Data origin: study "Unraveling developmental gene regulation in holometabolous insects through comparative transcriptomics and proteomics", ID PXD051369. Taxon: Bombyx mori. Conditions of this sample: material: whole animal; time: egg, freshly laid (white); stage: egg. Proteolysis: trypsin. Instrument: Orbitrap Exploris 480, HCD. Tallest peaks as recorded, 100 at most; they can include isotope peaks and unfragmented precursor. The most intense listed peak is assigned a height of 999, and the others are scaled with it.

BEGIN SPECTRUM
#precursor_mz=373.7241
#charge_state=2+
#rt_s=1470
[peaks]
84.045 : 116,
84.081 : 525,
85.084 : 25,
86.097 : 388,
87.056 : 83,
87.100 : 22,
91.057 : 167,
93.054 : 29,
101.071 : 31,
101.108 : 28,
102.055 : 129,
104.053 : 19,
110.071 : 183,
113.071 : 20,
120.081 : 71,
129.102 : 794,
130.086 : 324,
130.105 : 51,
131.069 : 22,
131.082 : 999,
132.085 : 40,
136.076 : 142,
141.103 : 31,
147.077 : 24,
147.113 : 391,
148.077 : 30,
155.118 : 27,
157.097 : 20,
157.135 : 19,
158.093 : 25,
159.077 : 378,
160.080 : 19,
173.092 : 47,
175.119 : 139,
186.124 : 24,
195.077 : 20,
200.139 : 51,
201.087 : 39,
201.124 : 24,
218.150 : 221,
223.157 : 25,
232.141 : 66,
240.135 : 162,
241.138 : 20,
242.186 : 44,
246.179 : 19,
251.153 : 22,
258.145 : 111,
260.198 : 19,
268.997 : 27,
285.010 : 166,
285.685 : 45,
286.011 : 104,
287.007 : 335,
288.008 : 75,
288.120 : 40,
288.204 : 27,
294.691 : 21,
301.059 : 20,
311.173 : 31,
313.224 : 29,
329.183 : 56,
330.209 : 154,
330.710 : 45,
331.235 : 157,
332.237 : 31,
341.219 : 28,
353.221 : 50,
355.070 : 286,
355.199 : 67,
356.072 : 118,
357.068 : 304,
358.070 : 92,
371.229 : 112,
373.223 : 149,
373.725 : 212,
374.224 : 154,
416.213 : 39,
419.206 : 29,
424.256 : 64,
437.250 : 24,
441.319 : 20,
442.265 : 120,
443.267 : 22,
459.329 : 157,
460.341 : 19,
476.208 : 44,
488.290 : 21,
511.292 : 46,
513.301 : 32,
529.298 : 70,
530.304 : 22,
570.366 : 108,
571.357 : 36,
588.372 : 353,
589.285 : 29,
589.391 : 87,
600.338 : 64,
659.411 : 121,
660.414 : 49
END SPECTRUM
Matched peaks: 84.05 (immonium E-H2O), 84.08 (immonium K-NH3), 85.08 (immonium K-NH3 isotope), 86.10 (immonium L/I), 87.10 (immonium L/I isotope), 101.11 (immonium K), 102.06 (immonium E), 129.10 (y1-H2O), 130.09 (y1-NH3), 130.11 (y1-H2O isotope), 131.08 (a2), 132.09 (a2 isotope), 147.11 (y1), 159.08 (b2), 160.08 (b2 isotope), 173.09 (internal AE-CO), 200.14 (y2-H2O), 201.09 (internal AE), 201.12 (y2-NH3), 218.15 (y2), 240.14 (internal EK-H2O), 241.14 (internal EK-H2O isotope), 242.19 (internal KI), 258.15 (internal EK), 285.69 (y5-H2O++), 288.12 (b3), 294.69 (y5++), 311.17 (internal AEK-H2O), 313.22 (y3-H2O), 329.18 (internal AEK), 330.21 (y6++), 330.71 (y6++ isotope), 331.24 (y3), 332.24 (y3 isotope), 353.22 (internal EKI-H2O), 371.23 (internal EKI), 373.73 (precursor++), 374.22 (precursor++ isotope), 416.21 (b4), 441.32 (y4-H2O), 442.27 (internal AEKI), 443.27 (internal AEKI isotope), 459.33 (y4), 511.29 (b5-H2O), 529.30 (b5), 530.30 (b5 isotope), 570.37 (y5-H2O), 588.37 (y5), 600.34 (b6), 659.41 (y6), 660.41 (y6 isotope)
Potential peptides:
#1 SAEKIAK [0.99]
PTMs: none; Formula: C32H59N9O11; Theoretical neutral mass: 745.4334 Da; Error: +0.3 ppm; Bond coverage: 6 of 6; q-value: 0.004; Neutral mass: 745.434 Da